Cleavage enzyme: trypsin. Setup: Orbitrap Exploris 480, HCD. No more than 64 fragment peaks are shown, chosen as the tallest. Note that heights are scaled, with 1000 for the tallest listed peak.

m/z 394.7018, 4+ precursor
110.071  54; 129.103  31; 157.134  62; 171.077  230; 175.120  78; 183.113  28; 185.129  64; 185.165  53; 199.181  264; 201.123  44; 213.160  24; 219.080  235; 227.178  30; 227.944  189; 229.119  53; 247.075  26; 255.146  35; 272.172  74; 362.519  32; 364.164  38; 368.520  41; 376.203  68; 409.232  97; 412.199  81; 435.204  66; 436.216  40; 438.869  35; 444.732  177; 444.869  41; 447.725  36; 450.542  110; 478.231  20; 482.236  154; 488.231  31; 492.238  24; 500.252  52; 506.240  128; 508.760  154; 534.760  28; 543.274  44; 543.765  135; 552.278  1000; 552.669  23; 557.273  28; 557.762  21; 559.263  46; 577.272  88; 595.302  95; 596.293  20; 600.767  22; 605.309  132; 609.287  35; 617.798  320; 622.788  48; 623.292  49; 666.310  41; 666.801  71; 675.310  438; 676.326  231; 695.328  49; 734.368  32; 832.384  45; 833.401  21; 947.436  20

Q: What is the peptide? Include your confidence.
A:
  LIDMSQHRGEHPR	0.99

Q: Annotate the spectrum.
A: imm. H (110.071), y1 (175.120), a2 (199.181), internal ID-CO (201.123), internal MS (219.080), b2 (227.178), internal ID (229.119), internal DM (247.075), y2-NH3 (255.146), y2 (272.172), y9+++ (368.520), y6++ (376.203), y3 (409.232), y10+++ (412.199), y7-NH3++ (436.216), y7++ (444.732), y11+++ (450.542), y12+++ (488.231), y8-NH3++ (500.252), y8++ (508.760), y9-H2O++ (543.274), y9-NH3++ (543.765), y9++ (552.278), y5 (595.302), y10-NH3++ (609.287), y10++ (617.798), y11-H2O++ (666.310), y11-NH3++ (666.801), y11++ (675.310), y6-NH3 (734.368)
Probably mixed in: IAVAAGC(cam)K/2 at m/z 395.22, with b2 (185.129), y3 (364.164), y4 (435.204), y5 (506.240), y6 (605.309)